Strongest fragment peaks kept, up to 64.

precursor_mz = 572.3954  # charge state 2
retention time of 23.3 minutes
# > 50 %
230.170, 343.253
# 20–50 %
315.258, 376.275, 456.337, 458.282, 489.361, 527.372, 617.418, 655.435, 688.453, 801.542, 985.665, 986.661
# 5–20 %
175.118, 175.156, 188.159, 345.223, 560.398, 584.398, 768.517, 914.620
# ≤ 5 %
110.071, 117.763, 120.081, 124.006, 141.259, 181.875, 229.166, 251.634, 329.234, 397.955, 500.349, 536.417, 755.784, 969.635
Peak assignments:
376.275  y1+ +K[TMT6plex]
489.361  y2+ +L
560.398  y3+ +A
617.418  y4+ +G
688.453  y5+ +A
801.542  y6+ +L
343.253  b1+ +[TMT6plex]-L
456.337  b2+ +L
527.372  b3+ +A
584.398  b4+ +G
655.435  b5+ +A
768.517  b6+ +L
315.258  a1+
230.170  intact tag
Candidates:
1) [TMT6plex]-LLAGALK[TMT6plex] (prob. 99%)
Modifications: a TMT 6/10/11-plex tag on the N-terminus and a TMT 6/10/11-plex tag on K7 | Calculated monoisotopic mass: 1142.7793 Da | Error: -2.6 ppm | Matched intensity: 72% | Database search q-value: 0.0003 | Order taken from the database: none

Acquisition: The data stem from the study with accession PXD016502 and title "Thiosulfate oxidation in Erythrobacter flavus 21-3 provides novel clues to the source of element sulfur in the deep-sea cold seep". Species sampled: Qipengyuania flava. Experimental condition: strain: 21-3; genome: CP032228; material: cells; genotype: wild type; medium: 2216E marine broth in artificial seawater. Enzyme: trypsin. Which instrument and fragmentation? Q Exactive Plus and HCD.